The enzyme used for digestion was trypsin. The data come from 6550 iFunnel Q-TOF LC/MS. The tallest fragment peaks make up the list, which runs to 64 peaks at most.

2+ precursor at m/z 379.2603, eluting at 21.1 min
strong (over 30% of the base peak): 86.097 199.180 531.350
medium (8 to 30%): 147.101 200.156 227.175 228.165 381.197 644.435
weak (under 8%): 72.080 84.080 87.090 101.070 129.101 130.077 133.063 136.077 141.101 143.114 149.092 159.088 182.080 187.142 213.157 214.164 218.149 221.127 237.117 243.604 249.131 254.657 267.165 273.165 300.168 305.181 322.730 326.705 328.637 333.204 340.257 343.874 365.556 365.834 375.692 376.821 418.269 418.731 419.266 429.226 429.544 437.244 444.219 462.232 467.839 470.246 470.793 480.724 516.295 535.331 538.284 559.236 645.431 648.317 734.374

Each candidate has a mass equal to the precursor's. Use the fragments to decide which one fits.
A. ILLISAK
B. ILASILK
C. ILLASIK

Option A, ILLISAK. Matched b and y ions: 7 for A, 3 for B and 5 for C.

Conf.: 0.95
Interpreted peaks:
immonium K-NH3: 84.08
immonium L/I: 86.10
y1-H2O: 129.10
a2: 199.18
y2: 218.15
b2: 227.18
y3: 305.18
b3: 340.26
y4: 418.27
y5: 531.35
y6: 644.44